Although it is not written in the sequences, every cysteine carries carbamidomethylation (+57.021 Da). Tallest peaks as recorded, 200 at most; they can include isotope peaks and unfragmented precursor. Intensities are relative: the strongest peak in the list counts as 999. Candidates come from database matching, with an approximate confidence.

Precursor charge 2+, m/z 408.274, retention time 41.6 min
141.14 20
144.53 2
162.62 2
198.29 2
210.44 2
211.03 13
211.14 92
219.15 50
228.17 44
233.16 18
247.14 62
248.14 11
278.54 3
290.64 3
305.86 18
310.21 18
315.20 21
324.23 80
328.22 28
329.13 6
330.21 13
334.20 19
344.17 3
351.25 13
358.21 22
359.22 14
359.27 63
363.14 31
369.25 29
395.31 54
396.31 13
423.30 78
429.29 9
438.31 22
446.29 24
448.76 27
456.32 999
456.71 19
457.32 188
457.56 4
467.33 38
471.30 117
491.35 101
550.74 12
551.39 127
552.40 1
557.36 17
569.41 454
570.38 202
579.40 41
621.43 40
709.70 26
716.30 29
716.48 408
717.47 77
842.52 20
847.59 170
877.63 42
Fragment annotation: 359.27: y3 +LVK | 456.32: y4 +P | 569.41: y5 +L | 716.48: y6 +F | 247.14: b2 +VF | 228.17: y2-H2O | 438.31: y4-H2O | 219.15: a2 | 310.21: int PLV | 324.23: int LPL | 358.21: int FLP | 471.30: int FLPL | 248.14: b2 13C | 457.32: y4 13C
Suggested sequence: VFLPLVK
Match confidence: very high
Modifications: none
Formula: C42H70N8O8
Share of listed intensity explained: 62%
Cleavages seen: 4 of 6
Neutral mass: 814.533 Da

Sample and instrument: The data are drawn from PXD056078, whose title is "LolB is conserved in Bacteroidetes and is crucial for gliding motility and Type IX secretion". The sample was obtained from Flavobacterium johnsoniae. Cleaved with trypsin. Instrument used: timsTOF Pro.